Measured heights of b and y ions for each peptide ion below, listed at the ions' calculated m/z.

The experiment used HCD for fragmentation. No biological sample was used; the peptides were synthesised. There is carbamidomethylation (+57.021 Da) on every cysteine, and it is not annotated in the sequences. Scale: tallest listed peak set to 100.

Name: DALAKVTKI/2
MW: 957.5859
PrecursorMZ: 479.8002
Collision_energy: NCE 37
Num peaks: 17
132.102 30 y1
187.071 100 b2
260.197 41 y2
294.708 6 y5²⁺
300.155 70 b3
330.226 17 y6²⁺
361.245 44 y3
371.193 29 b4
386.768 13 y7²⁺
422.287 5 y8²⁺
460.313 25 y4
499.287 5 b5
588.408 30 y5
598.356 27 b6
659.445 56 y6
699.404 10 b7
772.529 16 y7

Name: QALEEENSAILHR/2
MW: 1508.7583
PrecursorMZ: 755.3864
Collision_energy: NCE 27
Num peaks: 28
175.119 52 y1
200.103 55 b2
312.178 67 y2
313.187 65 b3
425.262 100 y3
442.230 20 b4
470.254 4 y8²⁺
534.775 17 y9²⁺
538.346 33 y4
571.272 10 b5
599.297 21 y10²⁺
609.383 27 y5
655.839 58 y11²⁺
691.357 22 y12²⁺
696.415 44 y6
700.315 5 b6
810.458 67 y7
814.358 5 b7
901.390 4 b8
939.501 82 y8
972.427 8 b9
1068.543 96 y9
1085.511 8 b10
1197.586 94 y10
1198.595 51 b11
1310.670 63 y11
1335.654 10 b12
1381.707 7 y12

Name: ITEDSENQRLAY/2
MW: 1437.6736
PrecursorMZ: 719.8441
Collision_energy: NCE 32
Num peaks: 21
182.081 29 y1
215.139 58 b2
253.118 17 y2
344.182 2 b3
366.202 1 y3
459.209 8 b4
522.303 26 y4
537.247 16 b9²⁺
546.241 3 b5
593.789 2 b10²⁺
650.362 21 y5
764.405 53 y6
789.326 1 b7
893.448 34 y7
980.480 89 y8
1073.486 16 b9
1095.506 84 y9
1186.570 4 b10
1224.549 100 y10
1257.607 3 b11
1325.597 61 y11

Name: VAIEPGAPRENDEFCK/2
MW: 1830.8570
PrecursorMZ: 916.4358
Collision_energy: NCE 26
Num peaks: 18
147.113 3 y1
171.113 8 b2
284.197 10 b3
307.143 16 y2
413.239 12 b4
454.212 11 y3
583.254 12 y4
638.351 4 b7
710.320 100 y12²⁺
774.841 17 y13²⁺
812.324 3 y6
831.383 20 y14²⁺
866.902 13 y15²⁺
1194.521 10 y9
1249.617 13 b12
1322.579 3 y11
1378.660 3 b13
1419.632 28 y12

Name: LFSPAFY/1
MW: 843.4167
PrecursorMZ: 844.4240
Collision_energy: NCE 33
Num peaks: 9
182.081 10 y1
261.160 32 b2
329.150 100 y2
348.192 21 b3
400.187 9 y3
497.239 99 y4
516.282 15 b5
584.271 22 y5
663.350 7 b6

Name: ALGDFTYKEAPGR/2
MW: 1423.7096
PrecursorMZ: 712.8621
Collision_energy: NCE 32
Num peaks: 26
175.119 16 y1
185.128 50 b2
232.140 4 y2
242.150 12 b3
329.193 70 y3
357.177 32 b4
400.230 89 y4
410.719 7 y7²⁺
461.243 11 y8²⁺
504.245 9 b5
529.273 86 y5
534.777 67 y9²⁺
592.291 23 y10²⁺
605.293 9 b6
620.801 100 y11²⁺
657.368 90 y6
677.344 46 y12²⁺
768.356 6 b7
820.431 100 y7
896.451 4 b8
921.479 91 y8
1025.494 15 b9
1068.547 45 y9
1096.531 14 b10
1183.574 17 y10
1240.596 84 y11

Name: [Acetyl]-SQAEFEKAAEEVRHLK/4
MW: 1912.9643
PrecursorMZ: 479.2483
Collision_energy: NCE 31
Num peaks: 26
147.113 25 y1
258.108 3 b2
260.197 16 y2
326.716 29 y5²⁺
329.146 5 b3
391.238 8 y6²⁺
394.231 4 y10³⁺
397.256 3 y3
437.246 3 y11³⁺
455.759 6 y7²⁺
486.268 47 y12³⁺
491.277 16 y8²⁺
526.796 35 y9²⁺
529.283 26 y13³⁺
552.962 100 y14³⁺
590.844 32 y10²⁺
595.648 7 y15³⁺
652.425 4 y5
655.365 24 y11²⁺
728.899 39 y12²⁺
781.468 5 y6
793.420 13 y13²⁺
828.939 5 y14²⁺
910.510 4 y7
981.548 5 y8
1052.585 5 y9